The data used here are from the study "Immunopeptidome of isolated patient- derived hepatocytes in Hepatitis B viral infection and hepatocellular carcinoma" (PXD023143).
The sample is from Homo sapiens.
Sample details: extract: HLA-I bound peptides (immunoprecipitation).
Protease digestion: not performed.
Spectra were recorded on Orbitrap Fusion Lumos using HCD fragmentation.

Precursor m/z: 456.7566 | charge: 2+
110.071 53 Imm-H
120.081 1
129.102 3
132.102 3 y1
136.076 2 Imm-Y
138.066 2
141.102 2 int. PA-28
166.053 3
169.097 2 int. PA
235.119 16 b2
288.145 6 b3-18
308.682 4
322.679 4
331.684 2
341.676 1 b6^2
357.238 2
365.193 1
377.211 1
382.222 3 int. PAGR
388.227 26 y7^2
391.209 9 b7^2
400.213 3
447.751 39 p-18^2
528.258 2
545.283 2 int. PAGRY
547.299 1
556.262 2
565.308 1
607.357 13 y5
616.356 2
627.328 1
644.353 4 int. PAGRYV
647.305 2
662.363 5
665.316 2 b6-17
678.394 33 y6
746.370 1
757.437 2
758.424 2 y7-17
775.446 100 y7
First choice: HPAGRYVL
Conf.: 99%
Next best: none
Modifications: none
Molecular formula: C42H65N13O10
Calculated mass: 911.4977 Da
Intensity explained: 88%
Backbone bonds with an ion: 5 of 7
Source protein: Tyrosine-protein kinase receptor UFO (AXL, P30530)
Position in protein: 861-868
Organism: Homo sapiens